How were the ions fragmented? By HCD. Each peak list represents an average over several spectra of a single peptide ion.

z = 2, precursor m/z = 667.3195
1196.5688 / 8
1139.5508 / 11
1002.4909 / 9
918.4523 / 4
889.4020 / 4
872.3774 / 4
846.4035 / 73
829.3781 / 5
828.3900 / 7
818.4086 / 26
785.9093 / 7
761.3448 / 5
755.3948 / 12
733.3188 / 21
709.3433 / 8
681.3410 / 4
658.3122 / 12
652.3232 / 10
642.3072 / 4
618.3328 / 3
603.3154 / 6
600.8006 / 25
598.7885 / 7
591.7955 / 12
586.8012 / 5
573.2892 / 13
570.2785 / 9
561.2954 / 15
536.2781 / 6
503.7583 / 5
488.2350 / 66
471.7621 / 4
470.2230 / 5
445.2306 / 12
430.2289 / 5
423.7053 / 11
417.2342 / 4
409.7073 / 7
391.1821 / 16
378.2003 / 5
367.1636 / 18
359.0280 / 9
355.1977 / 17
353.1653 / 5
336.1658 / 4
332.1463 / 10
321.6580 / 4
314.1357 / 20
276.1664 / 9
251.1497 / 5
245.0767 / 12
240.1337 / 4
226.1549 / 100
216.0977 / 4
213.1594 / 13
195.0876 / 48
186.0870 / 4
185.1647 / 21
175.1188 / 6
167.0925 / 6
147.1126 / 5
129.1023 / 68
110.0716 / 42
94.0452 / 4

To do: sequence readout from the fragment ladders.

A neutral mass of 1332.624 Da follows from the precursor at m/z 667.3195 with charge 2+.

y-ion series, C-terminus onward, starting at 19.018 (water plus a proton):
y ion 391.1821: +372.1643 = maybe W + W
y ion 488.2350: +97.0529 = P
y ion 761.3448: +273.1098 = a mass that would fit S + W
y ion 889.4020: +128.0572 = Q
y ion 1002.4909: +113.0889 = L/I
y ion 1139.5508: +137.0599 = H
y ion 1196.5688: +57.0180 = G
Remainder from the last y ion to MH+: 137.06 = H

b series, read from the N-terminus, beginning at a proton (1.007):
b2 195.0876: +194.0803 = a mass that would fit G + H
b3 332.1463: +137.0587 = H
b4 445.2306: +113.0843 = L/I
b5 573.2892: +128.0586 = Q
b ion 733.3188: +160.0296 = a mass that would fit C + G
b ion 846.4035: +113.0847 = L/I

Combined: HGHLQ[gap 160.0296]LP[gap 372.1643]. These steps give only the mass of each gap. I and L are not distinguished.

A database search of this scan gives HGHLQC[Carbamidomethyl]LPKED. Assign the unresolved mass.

160.0296 = C[Carbamidomethyl] (calculated 160.031)
372.1643 = KED (calculated 372.164)
Calculated mass 1332.624 Da; observed 1332.624 Da.

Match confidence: confident, 99%
Fragment annotation: 110.0716 immonium H, 167.0925 a2, 195.0876 b2, 226.1549 int PK, 245.0767 y2-H2O, 251.1497 int HL, 314.1357 b3-H2O, 332.1463 b3, 355.1977 int PKE, 367.1636 b6^2+, 391.1821 y3, 417.2342 a4, 423.7053 b7^2+, 445.2306 b4, 470.2230 y4-H2O, 488.2350 y4, 536.2781 b9^2+, 570.2785 y9^2+, 573.2892 b5, 591.7955 b10-H2O^2+, 598.7885 y10^2+, 600.8006 b10^2+, 658.3122 prec-H2O^2+, 733.3188 b6, 761.3448 y6, 818.4086 a7, 828.3900 b7-H2O, 829.3781 b7-NH3, 846.4035 b7, 872.3774 y7-NH3, 889.4020 y7, 1002.4909 y8, 1139.5508 y9, 1196.5688 y10